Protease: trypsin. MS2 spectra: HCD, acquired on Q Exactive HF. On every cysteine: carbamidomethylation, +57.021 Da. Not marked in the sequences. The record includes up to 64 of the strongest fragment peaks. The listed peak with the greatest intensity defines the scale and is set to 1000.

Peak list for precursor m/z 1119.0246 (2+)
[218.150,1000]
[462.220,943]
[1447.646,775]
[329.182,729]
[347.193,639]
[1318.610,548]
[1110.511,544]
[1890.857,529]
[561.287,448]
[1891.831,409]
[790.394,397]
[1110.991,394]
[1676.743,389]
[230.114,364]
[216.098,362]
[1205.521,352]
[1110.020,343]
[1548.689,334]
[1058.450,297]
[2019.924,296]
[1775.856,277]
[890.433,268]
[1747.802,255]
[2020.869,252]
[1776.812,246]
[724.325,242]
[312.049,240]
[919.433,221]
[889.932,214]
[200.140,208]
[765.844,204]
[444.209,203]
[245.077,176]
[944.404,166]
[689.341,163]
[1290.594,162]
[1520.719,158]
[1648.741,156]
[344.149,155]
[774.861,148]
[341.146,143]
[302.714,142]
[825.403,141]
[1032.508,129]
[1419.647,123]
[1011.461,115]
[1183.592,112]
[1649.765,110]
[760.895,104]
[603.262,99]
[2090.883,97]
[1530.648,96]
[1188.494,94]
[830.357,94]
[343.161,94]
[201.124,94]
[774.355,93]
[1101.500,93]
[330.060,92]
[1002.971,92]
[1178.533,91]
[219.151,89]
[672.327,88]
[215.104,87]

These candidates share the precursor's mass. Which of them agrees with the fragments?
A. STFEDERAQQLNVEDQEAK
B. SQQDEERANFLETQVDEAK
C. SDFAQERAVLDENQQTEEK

Select B (SQQDEERANFLETQVDEAK). b and y ions matched: 5 for A, 24 for B and 0 for C.

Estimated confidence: firm
Peak assignments: 218.150: y(2); 462.220: y(4); 1447.646: b(12); 329.182: y(3)-H2O; 347.193: y(3); 1318.610: b(11); 1110.511: prec-NH3(2+); 1890.857: b(16); 561.287: y(5); 790.394: y(7); 1676.743: b(14); 230.114: int TQ; 216.098: b(2); 1205.521: b(10); 1110.020: prec-H2O(2+); 1548.689: b(13); 1058.450: b(9); 890.433: y(15)(2+) M+1; 724.325: b(12)(2+); 919.433: y(8); 889.932: y(15)(2+); 200.140: y(2)-H2O; 765.844: b(13)-H2O(2+); 444.209: y(4)-H2O; 245.077: int DE; 944.404: b(8); 689.341: y(6); 774.861: b(13)(2+); 825.403: y(14)(2+); 1032.508: y(9); 1419.647: a(12); 1011.461: y(17)(2+); 760.895: y(13)(2+); 603.262: b(10)(2+); 1188.494: b(10)-NH3; 830.357: b(14)-NH3(2+); 343.161: int QVD; 201.124: y(2)-NH3; 1002.971: y(17)-NH3(2+); 219.151: y(2) M+1; 672.327: y(6)-NH3; 215.104: int VD